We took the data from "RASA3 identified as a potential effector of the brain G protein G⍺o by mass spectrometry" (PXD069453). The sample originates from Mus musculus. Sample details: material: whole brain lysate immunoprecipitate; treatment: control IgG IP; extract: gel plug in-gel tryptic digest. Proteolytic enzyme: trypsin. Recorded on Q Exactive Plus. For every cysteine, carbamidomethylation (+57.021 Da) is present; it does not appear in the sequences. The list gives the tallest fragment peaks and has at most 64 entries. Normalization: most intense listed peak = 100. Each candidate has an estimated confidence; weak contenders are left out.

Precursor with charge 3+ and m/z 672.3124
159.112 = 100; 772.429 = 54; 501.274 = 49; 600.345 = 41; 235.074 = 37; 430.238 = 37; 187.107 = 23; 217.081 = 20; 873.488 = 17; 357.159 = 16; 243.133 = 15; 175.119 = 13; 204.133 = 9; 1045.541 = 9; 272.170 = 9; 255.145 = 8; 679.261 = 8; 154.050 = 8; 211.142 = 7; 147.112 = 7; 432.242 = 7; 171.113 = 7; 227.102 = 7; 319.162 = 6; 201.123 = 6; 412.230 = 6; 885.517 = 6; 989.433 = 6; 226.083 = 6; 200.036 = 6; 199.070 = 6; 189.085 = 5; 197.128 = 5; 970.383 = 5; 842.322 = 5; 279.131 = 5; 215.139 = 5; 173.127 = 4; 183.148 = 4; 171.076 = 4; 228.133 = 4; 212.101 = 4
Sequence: SM(+15.99)IDDTYQCLTAVAGTPR
How sure: near certain
Calculated mass: 2013.9136 Da | Precursor error: +0.9 ppm | Cleavages seen: 11 of 17 | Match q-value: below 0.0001 | Protein: Neurochondrin (Ncdn, Q9Z0E0) | Position in protein: 150-167 | Residues whose order the peaks leave open: S1-M2, I3-T6, T11-A12, G15-T16
Peak labels:
| m/z | ion |
|---|---|
| 171.076 | b2-64 |
| 171.113 | AV internal |
| 175.119 | y1 |
| 189.085 | DT-28 internal |
| 197.128 | LT-18 internal |
| 199.070 | DT-18 internal |
| 215.139 | LT internal |
| 217.081 | DT internal |
| 228.133 | VAG internal |
| 235.074 | b2 |
| 255.145 | y2-17 |
| 272.170 | y2 |
| 412.230 | y4-18 |
| 430.238 | y4 |
| 501.274 | y5 |
| 600.345 | y6 |
| 679.261 | b6 |
| 772.429 | y8 |
| 842.322 | b7 |
| 885.517 | y9 |
| 970.383 | b8 |
| 1045.541 | y10 |